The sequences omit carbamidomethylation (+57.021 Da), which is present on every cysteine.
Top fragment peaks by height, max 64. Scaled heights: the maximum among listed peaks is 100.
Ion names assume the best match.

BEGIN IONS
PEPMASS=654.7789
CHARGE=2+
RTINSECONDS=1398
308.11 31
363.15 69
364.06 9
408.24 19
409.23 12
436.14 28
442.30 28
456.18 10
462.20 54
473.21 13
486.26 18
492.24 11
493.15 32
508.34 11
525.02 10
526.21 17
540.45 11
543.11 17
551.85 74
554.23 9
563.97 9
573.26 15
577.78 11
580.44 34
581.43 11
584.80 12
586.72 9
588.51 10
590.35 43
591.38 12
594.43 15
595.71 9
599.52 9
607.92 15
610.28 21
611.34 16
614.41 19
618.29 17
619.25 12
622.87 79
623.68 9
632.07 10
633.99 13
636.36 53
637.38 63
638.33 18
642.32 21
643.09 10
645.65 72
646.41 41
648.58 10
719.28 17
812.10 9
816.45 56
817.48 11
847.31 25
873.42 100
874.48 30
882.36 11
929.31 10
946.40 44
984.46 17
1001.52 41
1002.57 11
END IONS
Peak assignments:
ion	m/z
b_2	308.11
y_3	363.15
y_3 M+1	364.06
a_3	408.24
b_3	436.14
y_4	462.20
b_4	493.15
b_9²⁺	551.85
y_5-NH3 or b_5-NH3	573.26
b_10²⁺	580.44
y_5	590.35
y_5 M+1	591.38
p-H2O²⁺	645.65
b_6 or y_6	719.28
y_7	816.45
y_7 M+1	817.48
b_7	847.31
y_8	873.42
y_8 M+1	874.48
b_8	946.40
y_9-NH3	984.46
y_9	1001.52
y_9 M+1	1002.57
Leading candidate: M(+15.99)CQGPEQVRGM [very strong, 99%]
PTMs: oxidation on M1 | Theoretical neutral mass: 1307.5421 Da | Precursor mass error: +0.9 ppm | Bonds covered: 8 of 10 | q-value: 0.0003 | Protein's organism: Homo sapiens | Observed mass: 1307.543 Da | Termini: one end was not made by the enzyme | Residues the ladder does not order: M1-C2, P5-E6

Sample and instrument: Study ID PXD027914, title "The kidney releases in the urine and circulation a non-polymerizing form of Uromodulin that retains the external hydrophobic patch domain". Sample source (organism): Homo sapiens. Conditions of this sample: method: Orbitrap Fusion Lumos, chymotrypsin digest, CID. Proteolysis was carried out with chymotrypsin. Fragmented by CID. Low-resolution MS/MS; allow 0.5 m/z on fragment masses.